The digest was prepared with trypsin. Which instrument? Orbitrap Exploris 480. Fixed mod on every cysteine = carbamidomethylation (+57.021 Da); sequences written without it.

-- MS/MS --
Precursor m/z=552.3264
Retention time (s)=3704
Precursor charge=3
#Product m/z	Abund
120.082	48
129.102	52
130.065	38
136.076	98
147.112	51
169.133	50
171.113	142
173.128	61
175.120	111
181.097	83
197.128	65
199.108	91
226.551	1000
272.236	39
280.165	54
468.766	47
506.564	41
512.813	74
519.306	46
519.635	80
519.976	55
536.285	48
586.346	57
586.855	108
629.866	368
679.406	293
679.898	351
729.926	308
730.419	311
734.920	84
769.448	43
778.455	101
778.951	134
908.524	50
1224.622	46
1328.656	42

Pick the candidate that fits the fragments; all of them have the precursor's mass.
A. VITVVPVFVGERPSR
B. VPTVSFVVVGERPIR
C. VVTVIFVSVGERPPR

Best fit: B

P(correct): 99%
Ions assigned:
120.082,immonium F
169.133,a2
171.113,internal-PT-CO
175.120,y1
181.097,internal-PT-H2O
197.128,b2
199.108,internal-PT
280.165,b3-H2O
512.813,y9^2+
519.306,y14^3+
586.346,y10^2+
629.866,y11^2+
679.406,y12^2+
729.926,y13^2+
730.419,b7
769.448,y14-H2O^2+
778.455,y14^2+
778.951,y14^2+ 13C
908.524,y8-NH3